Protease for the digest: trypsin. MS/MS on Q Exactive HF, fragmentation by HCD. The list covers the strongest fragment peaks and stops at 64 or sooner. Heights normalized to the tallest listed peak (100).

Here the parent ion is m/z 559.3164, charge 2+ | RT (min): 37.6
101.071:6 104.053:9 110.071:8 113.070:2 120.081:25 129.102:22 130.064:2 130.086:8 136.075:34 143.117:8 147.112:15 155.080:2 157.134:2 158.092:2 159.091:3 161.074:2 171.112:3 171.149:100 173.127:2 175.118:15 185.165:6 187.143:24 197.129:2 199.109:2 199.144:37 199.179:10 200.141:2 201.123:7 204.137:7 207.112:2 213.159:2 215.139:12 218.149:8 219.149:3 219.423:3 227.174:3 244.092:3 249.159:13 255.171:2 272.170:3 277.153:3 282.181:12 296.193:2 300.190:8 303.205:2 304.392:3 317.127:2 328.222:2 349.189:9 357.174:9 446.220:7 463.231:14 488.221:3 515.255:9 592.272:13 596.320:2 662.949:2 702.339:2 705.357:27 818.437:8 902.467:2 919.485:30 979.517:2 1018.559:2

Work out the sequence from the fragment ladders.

The uncharged mass of the precursor at m/z 559.3164 (2+) is 1116.618 Da.

y ladder, starting at 19.018 for water plus a proton, read from the C-terminus:
y1 147.112: +128.094 = K
y2 218.149: +71.037 = A
y3 349.189: +131.040 = M
y4 463.231: +114.042 = N
y5 592.272: +129.041 = E
y6 705.357: +113.085 = L/I
y7 818.437: +113.080 = L/I
y8 919.485: +101.048 = T
y9 1018.559: +99.074 = V
Difference between MH+ and the last y ion: 99.07 = V

b series | from N-terminus | start H+ (1.007):
b2 199.144: +198.137 = tentatively V + V
b3 300.190: +101.046 = T

Peptide: VVTLLENMAK | calculated mass: 1116.621 Da. Note that the steps do not separate L from I.

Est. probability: 99%
Labelled peaks: y1 = 147.112, y2 = 218.149, y3 = 349.189, y4 = 463.231, y5 = 592.272, y6 = 705.357, y7 = 818.437, y8 = 919.485, y9 = 1018.559, b2 = 199.144, b3 = 300.190, y1-H2O = 129.102, y1-NH3 = 130.086, y2-NH3 = 201.123, y8-NH3 = 902.467, b3-H2O = 282.181, a2 = 171.149, internal-TL-CO = 187.143, internal-TL-H2O = 197.129, internal-LL-CO = 199.179, internal-TL = 215.139, internal-LL = 227.174, internal-EN = 244.092, internal-NMA = 317.127, internal-TLL = 328.222, internal-LEN = 357.174, imm. M = 104.053